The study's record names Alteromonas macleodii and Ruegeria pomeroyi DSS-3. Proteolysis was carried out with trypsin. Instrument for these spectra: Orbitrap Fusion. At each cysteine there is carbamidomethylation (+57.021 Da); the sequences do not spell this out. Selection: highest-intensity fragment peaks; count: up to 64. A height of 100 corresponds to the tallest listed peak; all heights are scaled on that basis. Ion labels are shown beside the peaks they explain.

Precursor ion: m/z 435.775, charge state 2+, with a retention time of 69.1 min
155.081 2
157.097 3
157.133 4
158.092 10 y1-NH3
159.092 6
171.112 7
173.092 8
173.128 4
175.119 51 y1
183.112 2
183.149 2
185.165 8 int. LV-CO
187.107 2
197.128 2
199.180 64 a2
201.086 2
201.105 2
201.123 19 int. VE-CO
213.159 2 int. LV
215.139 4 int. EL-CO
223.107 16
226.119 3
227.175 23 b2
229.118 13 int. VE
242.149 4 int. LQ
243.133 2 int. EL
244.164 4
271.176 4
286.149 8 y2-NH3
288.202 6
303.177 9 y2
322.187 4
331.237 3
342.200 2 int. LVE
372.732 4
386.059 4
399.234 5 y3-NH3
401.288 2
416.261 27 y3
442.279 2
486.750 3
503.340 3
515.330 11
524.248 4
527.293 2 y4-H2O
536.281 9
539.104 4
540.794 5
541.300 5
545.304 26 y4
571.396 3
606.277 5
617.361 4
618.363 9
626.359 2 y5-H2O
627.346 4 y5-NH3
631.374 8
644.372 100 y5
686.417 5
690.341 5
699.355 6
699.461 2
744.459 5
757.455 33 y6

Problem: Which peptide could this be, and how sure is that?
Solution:
1. ILVELQR: very likely, 90%